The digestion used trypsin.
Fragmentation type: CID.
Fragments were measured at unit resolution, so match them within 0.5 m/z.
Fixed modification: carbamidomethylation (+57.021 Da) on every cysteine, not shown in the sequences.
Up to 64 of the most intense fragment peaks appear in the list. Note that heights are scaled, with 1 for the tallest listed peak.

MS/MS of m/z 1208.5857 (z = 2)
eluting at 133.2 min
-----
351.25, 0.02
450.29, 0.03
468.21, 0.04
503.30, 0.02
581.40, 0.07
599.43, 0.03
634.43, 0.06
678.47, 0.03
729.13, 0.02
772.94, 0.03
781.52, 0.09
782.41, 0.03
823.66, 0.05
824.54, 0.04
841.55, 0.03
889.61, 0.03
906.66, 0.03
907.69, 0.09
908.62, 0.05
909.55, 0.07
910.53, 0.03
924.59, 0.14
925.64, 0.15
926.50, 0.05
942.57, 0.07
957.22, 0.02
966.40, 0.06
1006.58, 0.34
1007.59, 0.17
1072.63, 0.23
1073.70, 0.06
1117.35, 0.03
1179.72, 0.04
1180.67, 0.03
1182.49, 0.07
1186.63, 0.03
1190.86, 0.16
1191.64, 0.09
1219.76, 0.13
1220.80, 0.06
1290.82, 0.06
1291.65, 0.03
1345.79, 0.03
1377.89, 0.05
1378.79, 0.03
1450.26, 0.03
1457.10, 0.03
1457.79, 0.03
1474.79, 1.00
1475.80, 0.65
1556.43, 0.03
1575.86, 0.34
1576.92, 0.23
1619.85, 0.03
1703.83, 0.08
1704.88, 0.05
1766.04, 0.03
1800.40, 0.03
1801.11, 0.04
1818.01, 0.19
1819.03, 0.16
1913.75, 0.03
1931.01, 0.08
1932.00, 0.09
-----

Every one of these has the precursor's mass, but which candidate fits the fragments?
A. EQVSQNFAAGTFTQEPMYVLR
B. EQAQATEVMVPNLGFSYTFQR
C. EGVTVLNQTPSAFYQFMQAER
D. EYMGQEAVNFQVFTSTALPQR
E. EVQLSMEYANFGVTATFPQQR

Candidate C.

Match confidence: confident, 99%
Peak assignments: y4 (503.30), y5 (634.43), y6 (781.52), y7 (909.55), y8 (1072.63), y9 (1219.76), y10 (1290.82), y11 (1377.89), y12 (1474.79), y13 (1575.86), y14 (1703.83), y15 (1818.01), y16 (1931.01), b6 (599.43), b8 (841.55), b9 (942.57), y12-NH3 (1457.79), y17-H2O++ (1006.58), b6-H2O (581.40), b8-H2O (823.66), b9-H2O (924.59), b9-NH3 (925.64), b12-H2O (1179.72), b16-NH3 (1766.04), y6 iso1 (782.41), y7 iso1 (910.53), b9-NH3 iso1 (926.50), y8 iso1 (1073.70), y9 iso1 (1220.80), y10 iso1 (1291.65), y11 iso1 (1378.79), y12 iso1 (1475.80), y13 iso1 (1576.92), y14 iso1 (1704.88), y15 iso1 (1819.03), y16 iso1 (1932.00)